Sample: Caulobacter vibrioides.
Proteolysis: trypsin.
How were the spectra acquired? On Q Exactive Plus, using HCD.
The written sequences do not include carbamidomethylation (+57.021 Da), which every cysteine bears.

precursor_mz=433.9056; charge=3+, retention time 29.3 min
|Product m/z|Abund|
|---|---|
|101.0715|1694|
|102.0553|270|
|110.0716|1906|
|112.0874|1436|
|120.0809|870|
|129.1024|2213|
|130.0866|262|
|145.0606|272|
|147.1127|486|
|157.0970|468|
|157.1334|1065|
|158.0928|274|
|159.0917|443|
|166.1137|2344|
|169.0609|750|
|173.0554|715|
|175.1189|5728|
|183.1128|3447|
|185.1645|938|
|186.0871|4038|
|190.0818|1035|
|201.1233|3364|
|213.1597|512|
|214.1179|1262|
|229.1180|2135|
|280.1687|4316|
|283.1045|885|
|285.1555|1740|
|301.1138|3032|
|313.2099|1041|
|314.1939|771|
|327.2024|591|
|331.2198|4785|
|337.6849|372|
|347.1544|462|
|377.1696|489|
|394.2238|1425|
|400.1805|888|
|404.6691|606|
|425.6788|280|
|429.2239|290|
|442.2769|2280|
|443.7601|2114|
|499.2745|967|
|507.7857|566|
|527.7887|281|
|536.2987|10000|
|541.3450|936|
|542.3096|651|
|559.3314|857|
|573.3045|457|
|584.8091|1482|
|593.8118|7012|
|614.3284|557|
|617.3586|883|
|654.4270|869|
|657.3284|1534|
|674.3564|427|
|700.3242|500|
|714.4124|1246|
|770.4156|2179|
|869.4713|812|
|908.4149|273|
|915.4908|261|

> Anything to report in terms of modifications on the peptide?
The answer is no.

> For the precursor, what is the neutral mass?
Multiplying (m/z − 1.00728) by 3 gives a neutral mass of 1298.695 Da.

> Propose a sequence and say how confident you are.
LDGQVLDLDRR, 99%

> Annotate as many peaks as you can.
y1	175.1189
y2	331.2198
y2(2+)	166.1137
y4	559.3314
y4(2+)	280.1687
y5	674.3564
y5(2+)	337.6849
y6(2+)	394.2238
y7(2+)	443.7601
y8(2+)	507.7857
y9(2+)	536.2987
y10(2+)	593.8118
b2	229.1180
y1-NH3	158.0928
y2-H2O	313.2099
y2-NH3	314.1939
y3-NH3	429.2239
y4-NH3	542.3096
y5-NH3	657.3284
y6-NH3	770.4156
y8-NH3(2+)	499.2745
y9-NH3(2+)	527.7887
y10-H2O(2+)	584.8091
a2	201.1233
internal DG-CO	145.0606
internal DG	173.0554
internal VL-CO	185.1645
internal GQ	186.0871
internal VL	213.1597
internal GQV	285.1555
internal DGQ	301.1138
internal DGQV	400.1805
Imm-Q	101.0715
Imm-R-NH3	112.0874
Probable co-eluting peptide: GGVLVPVAR [z=2] - b3 214.1179, b4 327.2024, y4 442.2769, y5 541.3450, y6 654.4270